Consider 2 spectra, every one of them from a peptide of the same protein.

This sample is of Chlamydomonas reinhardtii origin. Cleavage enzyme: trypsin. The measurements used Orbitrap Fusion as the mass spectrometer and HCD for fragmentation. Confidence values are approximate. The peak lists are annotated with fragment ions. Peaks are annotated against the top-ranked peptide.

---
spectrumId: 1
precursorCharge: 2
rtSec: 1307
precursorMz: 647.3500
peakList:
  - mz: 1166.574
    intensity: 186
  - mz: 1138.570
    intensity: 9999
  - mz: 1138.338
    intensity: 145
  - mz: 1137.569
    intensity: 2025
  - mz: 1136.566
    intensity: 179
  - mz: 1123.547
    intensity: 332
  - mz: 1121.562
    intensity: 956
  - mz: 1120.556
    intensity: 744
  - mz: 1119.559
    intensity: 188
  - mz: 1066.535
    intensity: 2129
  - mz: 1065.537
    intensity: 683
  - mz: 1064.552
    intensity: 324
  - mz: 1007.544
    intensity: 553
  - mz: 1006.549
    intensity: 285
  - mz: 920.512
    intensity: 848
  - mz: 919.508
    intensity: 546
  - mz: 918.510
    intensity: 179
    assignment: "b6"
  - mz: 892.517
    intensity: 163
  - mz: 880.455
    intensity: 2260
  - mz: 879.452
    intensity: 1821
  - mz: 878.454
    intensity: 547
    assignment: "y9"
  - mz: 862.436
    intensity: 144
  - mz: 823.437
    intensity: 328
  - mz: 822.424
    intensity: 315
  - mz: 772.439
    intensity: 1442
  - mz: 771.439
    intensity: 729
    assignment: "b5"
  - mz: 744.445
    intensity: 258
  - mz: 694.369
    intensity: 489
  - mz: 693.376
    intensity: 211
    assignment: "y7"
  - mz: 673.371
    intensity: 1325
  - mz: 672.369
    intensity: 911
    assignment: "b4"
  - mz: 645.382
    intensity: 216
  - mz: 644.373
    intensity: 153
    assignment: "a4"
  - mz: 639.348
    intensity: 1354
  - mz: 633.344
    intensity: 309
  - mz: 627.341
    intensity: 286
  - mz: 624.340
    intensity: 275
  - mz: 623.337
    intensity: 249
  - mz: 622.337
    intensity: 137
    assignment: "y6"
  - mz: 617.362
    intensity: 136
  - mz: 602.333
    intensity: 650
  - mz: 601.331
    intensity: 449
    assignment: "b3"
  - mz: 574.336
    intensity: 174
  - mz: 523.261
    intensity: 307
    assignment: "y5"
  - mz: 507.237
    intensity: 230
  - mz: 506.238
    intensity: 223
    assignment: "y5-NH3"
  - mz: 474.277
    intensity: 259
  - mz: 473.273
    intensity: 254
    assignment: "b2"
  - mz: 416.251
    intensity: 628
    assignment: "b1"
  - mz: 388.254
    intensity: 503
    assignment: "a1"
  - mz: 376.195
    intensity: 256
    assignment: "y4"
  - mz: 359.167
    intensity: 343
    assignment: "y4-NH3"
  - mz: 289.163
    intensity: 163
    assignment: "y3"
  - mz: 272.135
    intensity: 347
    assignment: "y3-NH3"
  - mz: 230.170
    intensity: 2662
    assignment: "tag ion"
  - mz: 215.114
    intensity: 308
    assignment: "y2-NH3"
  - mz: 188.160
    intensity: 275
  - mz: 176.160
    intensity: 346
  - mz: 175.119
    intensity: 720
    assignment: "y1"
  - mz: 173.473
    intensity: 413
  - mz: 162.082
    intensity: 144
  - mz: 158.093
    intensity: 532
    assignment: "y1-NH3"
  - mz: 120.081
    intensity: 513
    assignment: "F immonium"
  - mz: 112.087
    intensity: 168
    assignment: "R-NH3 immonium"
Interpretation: (+229.16)-WGQAVFSGGR (99%)

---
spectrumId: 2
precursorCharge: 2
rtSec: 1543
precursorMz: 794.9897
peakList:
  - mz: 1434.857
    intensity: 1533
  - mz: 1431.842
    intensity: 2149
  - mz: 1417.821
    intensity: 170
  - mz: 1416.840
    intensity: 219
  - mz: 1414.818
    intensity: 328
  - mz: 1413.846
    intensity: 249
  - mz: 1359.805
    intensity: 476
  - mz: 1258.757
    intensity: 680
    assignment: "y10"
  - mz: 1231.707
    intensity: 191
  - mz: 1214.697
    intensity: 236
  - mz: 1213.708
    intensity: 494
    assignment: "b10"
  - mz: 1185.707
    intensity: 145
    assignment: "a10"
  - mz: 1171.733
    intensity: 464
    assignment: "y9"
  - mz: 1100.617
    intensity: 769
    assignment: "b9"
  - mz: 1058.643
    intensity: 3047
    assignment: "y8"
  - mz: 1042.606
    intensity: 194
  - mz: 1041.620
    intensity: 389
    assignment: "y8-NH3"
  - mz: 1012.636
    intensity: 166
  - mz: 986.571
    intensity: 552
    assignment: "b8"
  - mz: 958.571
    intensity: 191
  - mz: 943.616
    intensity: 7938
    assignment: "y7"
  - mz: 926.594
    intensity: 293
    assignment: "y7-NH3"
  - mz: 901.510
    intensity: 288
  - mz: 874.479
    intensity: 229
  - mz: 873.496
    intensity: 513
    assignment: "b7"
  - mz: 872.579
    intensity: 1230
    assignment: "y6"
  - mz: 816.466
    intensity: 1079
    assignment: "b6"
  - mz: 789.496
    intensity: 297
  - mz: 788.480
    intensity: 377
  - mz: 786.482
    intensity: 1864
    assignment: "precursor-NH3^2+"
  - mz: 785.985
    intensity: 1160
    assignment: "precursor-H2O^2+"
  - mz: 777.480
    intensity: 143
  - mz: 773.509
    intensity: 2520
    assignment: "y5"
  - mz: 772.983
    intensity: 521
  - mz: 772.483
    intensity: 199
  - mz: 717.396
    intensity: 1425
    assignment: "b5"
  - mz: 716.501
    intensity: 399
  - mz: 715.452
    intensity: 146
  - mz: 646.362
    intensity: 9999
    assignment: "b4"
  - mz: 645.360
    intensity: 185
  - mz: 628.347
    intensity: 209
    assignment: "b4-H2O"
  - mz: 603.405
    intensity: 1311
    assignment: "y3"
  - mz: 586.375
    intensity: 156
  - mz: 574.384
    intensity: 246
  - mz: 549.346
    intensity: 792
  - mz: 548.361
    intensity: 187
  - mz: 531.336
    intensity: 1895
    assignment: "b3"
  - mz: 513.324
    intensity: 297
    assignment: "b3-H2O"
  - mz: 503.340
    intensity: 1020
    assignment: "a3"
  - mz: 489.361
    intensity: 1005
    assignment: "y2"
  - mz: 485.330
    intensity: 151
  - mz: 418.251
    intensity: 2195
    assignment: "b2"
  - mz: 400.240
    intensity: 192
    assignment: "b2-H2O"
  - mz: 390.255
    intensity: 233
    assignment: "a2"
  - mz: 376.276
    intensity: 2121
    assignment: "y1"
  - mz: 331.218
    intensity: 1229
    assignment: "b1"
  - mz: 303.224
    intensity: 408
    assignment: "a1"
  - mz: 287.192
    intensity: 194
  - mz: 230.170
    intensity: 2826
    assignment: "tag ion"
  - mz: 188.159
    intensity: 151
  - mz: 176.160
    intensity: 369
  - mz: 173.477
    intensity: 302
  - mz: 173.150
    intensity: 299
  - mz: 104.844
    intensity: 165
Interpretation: (+229.16)-TSIDAVGLNLK(+229.16) (99%)

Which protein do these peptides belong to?
Vegetative cell wall protein gp1 (GP1, Q9FPQ6).

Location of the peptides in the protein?
WGQAVFSGGR (439-448), TSIDAVGLNLK (545-555).

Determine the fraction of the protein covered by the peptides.
Coverage = 21/555 residues = 4%.